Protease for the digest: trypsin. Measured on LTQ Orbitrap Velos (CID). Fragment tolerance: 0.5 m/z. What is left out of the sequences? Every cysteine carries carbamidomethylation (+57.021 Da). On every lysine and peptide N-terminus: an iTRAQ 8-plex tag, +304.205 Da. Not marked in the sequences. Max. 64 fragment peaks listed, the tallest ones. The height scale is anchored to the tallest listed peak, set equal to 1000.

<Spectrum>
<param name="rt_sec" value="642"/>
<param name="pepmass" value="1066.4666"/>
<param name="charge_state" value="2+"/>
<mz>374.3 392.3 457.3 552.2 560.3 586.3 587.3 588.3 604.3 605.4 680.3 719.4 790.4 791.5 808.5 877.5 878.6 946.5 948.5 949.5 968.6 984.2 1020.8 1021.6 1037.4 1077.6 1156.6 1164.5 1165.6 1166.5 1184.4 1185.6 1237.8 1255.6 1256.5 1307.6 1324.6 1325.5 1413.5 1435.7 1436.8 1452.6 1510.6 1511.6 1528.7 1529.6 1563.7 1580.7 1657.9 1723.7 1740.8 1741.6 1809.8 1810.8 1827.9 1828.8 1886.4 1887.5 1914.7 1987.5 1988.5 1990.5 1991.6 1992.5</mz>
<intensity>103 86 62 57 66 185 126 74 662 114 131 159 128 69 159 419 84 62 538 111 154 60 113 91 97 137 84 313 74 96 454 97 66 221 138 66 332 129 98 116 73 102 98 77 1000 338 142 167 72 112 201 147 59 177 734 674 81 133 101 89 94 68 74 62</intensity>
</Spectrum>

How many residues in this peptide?
16 residues long.

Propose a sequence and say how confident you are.
SCQQCSEASADQTEAR
Chance of being right: 99%

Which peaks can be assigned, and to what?
392.3 → b1
552.2 → b2
586.3 → y5-H2O
604.3 → y5
605.4 → y5 13C
680.3 → b3
719.4 → y6
790.4 → y7 or b4-H2O
808.5 → b4
877.5 → y8
878.6 → y8 13C
948.5 → y9
949.5 → y9 13C
968.6 → b5
1037.4 → b6-H2O
1077.6 → y10
1156.6 → a7
1164.5 → y11
1165.6 → y11 13C
1166.5 → b7-H2O
1184.4 → b7
1185.6 → b7 13C
1255.6 → b8
1256.5 → b8 13C
1307.6 → y12-NH3
1324.6 → y12
1325.5 → y12 13C
1413.5 → b10
1452.6 → y13
1510.6 → b11-H2O
1528.7 → b11
1529.6 → b11 13C
1563.7 → y14-NH3
1580.7 → y14
1723.7 → y15-NH3
1740.8 → y15
1741.6 → y15 13C

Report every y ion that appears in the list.
y5, y6, y8, y9, y10, y11, y12, y13, y14 and y15.